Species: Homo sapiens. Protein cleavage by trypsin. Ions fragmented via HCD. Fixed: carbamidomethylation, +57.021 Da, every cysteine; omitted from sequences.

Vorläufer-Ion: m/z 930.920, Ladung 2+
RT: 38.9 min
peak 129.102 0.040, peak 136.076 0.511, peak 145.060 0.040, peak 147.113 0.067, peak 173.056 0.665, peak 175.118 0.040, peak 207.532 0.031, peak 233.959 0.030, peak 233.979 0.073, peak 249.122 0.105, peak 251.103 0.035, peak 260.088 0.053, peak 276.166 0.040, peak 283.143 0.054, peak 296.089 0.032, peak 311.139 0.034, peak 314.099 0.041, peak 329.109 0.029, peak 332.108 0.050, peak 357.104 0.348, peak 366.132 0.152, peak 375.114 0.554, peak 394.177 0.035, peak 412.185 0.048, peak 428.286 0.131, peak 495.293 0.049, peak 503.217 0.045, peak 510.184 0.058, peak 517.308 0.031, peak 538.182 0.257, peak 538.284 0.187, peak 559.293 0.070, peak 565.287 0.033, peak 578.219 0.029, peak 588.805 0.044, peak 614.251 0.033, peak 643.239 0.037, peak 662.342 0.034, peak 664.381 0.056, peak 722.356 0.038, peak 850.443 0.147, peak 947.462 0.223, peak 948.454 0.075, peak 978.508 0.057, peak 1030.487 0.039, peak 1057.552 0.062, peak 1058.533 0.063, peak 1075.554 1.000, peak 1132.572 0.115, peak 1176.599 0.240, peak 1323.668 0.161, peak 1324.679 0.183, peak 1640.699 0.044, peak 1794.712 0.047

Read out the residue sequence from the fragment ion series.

The precursor has m/z 930.920 and charge 2+, which gives a neutral mass of 1859.825 Da.

With water plus a proton (19.018) as the starting point, the y ladder from the C-terminus reads:
y1 147.113: +128.095 = K
y ion 517.308: +370.195 = residues left unassigned
y ion 664.381: +147.073 = F
y ion 850.443: +186.062 = a gap consistent with W, or A + D, or E + G
y ion 978.508: +128.065 = Q
y ion 1075.554: +97.046 = P
y ion 1176.599: +101.045 = T
y ion 1323.668: +147.069 = F
Remaining mass between the last y ion and MH+: 537.16 = residues left unassigned

b ladder (N-terminus first), start = proton (1.007):
b ion 173.056: +172.049 = a gap consistent with D + G
b ion 260.088: +87.032 = S
b ion 375.114: +115.026 = D
b ion 538.182: +163.068 = Y

That gives [gap 172.049]SDYFTPQ[gap 186.062]F[gap 370.195]K; these steps do not settle the rest.

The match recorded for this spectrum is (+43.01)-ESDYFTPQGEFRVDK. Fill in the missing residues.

172.049 Da is (+43.01)-E, whose residues add up to 172.048.
186.062 Da is GE, whose residues add up to 186.064.
370.195 Da is RVD, whose residues add up to 370.196.
The peptide's calculated mass is 1859.833 Da.

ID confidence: very strong
Fragment assignments: y1-H2O at 129.102; immonium Y at 136.076; a1 at 145.060; y1 at 147.113; b1 at 173.056; int. FT at 249.122; b2 at 260.088; int. YF-CO at 283.143; int. YF at 311.139; b3-H2O at 357.104; int. SDY at 366.132; b3 at 375.114; int. YFT-H2O at 394.177; int. YFT at 412.185; a4 at 510.184; y4 at 517.308; b4 at 538.182; y9 2+ at 538.284; y10 2+ at 588.805; y11 2+ at 662.342; y5 at 664.381; y7 at 850.443; y8 at 978.508; y9-H2O at 1057.552; y9-NH3 at 1058.533; y9 at 1075.554; y10 at 1176.599; y11 at 1323.668; y11 isotope at 1324.679